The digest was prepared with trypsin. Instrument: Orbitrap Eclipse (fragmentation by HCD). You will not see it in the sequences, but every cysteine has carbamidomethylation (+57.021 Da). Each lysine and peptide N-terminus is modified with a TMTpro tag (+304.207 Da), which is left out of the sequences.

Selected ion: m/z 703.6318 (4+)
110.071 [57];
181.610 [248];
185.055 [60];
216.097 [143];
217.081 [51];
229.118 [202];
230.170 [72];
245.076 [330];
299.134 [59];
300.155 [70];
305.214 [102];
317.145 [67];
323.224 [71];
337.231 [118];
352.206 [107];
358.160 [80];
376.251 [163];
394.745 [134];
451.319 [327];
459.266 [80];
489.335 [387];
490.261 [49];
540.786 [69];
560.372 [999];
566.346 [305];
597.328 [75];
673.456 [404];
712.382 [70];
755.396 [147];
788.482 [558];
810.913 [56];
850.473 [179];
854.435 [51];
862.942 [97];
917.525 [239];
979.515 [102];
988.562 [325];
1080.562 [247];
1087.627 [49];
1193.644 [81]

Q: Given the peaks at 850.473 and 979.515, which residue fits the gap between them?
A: The two peaks differ by 129.042; this matches glutamate (E), residue mass 129.043.

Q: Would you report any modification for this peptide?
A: Negative.

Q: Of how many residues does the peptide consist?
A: Peptide length = 20 residues.

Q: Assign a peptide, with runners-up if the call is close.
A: ALALDEAVSQSTQITEFHDK (0.99)

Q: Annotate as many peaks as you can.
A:
560.372: b3
788.482: b5
673.456: b4
489.335: b2
245.076: int. DE
451.319: y1
988.562: b7
566.346: y2
1080.562: y6
917.525: b6
229.118: int. LD
850.473: y4
376.251: b1
755.396: y10^2+
216.097: int. SQ
352.206: y3^2+
305.214: tag ion
979.515: y5
862.942: y12^2+
1193.644: y7
358.160: int. LDE
597.328: y7^2+
300.155: int. ALD
540.786: y6^2+
317.145: int. QST
299.134: int. QST-H2O
110.071: immonium H
810.913: y11-NH3^2+
854.435: y12-NH3^2+
217.081: int. DE-CO
1087.627: b8
490.261: y5^2+

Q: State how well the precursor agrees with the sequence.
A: Using the theoretical m/z of 703.6310, one obtains an error of +1.2 ppm.